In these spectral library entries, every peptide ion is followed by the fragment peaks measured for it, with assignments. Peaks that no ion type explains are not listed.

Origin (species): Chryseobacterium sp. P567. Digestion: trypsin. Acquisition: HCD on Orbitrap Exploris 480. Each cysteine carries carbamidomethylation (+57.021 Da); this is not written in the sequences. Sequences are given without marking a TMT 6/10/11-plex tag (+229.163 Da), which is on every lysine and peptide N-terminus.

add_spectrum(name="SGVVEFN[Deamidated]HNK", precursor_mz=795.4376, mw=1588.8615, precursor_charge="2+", x=[110.071, 230.170, 289.207, 317.202, 374.223, 376.276, 445.297, 473.292, 490.319, 544.367, 550.785, 572.360, 607.801, 627.377, 673.408, 701.403, 742.397, 786.431, 848.472, 889.474, 963.496, 1018.509, 1072.563, 1100.550, 1117.586, 1214.588, 1216.639, 1273.668], i=[85, 911, 95, 158, 175, 295, 222, 594, 357, 55, 60, 295, 58, 970, 57, 334, 167, 339, 164, 208, 999, 218, 63, 169, 222, 100, 60, 97], label=["imm H", "cleaved tag", "a1", "b1", "b2", "y1", "a3", "b3", "y2", "a4", "b8 2+", "b4", "b9 2+", "y3", "a5", "b5", "y4", "p-H2O 2+", "b6", "y5", "b7", "y6", "a8", "b8", "y7", "b9", "y8", "y9"])
Reliability: 99%

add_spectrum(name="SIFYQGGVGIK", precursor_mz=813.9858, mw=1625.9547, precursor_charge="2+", x=[230.170, 289.207, 317.202, 376.275, 402.291, 412.276, 430.286, 489.359, 546.381, 549.359, 577.354, 645.449, 702.470, 712.422, 740.417, 759.491, 804.977, 805.471, 840.480, 868.474, 870.523, 887.549, 925.495, 982.517, 1050.613, 1053.591, 1081.586, 1138.607, 1197.682, 1251.691, 1310.764], i=[999, 146, 705, 782, 329, 72, 648, 140, 649, 181, 762, 131, 228, 178, 461, 738, 196, 211, 128, 395, 157, 378, 167, 338, 458, 135, 285, 270, 442, 187, 145], label=["cleaved tag", "a1", "b1", "y1", "a2", "b2-H2O", "b2", "y2", "y3", "a3", "b3", "y4", "y5", "a4", "b4", "y6", "p-H2O 2+", "p-NH3 2+", "a5", "b5", "y7-NH3", "y7", "b6", "b7", "y8", "a8", "b8", "b9", "y9", "b10", "y10"])
Reliability: 99%